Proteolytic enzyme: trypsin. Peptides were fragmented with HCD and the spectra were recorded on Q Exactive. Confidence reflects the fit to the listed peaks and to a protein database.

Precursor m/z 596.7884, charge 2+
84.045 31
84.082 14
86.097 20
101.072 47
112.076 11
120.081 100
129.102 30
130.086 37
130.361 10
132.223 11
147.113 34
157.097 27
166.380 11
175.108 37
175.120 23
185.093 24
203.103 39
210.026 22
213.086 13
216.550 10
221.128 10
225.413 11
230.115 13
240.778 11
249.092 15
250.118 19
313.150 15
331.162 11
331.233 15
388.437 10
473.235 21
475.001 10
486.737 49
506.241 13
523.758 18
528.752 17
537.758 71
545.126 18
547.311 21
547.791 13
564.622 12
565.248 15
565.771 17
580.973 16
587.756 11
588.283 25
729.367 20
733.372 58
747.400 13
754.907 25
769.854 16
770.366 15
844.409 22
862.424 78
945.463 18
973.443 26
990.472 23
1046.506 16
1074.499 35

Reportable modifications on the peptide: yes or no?
Reportable modification: yes; deamidation on N5.

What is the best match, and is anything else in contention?
TTQEN[+0.9840]ASEAIK [95%]

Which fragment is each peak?
* 147.113 = y1
* 331.233 = y3
* 547.311 = y5
* 733.372 = y7
* 862.424 = y8
* 990.472 = y9
* 203.103 = b2
* 331.162 = b3
* 129.102 = y1-H2O
* 130.086 = y1-NH3
* 844.409 = y8-H2O
* 973.443 = y9-NH3
* 486.737 = y9-H2O(2+)
* 1074.499 = y10-NH3
* 185.093 = b2-H2O
* 313.150 = b3-H2O
* 175.108 = a2
* 230.115 = int(TQ)
* 84.045 = imm E-H2O
* 84.082 = imm K-NH3
* 86.097 = imm L/I
* 101.072 = imm Q

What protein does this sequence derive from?
Eukaryotic translation initiation factor 5B (FUN12, P39730), residues 288 to 298.

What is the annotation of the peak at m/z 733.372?
Peak m/z 733.372 -> y7: the last 7 residues (NASEAIK), charge 1+.

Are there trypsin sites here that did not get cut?
None present.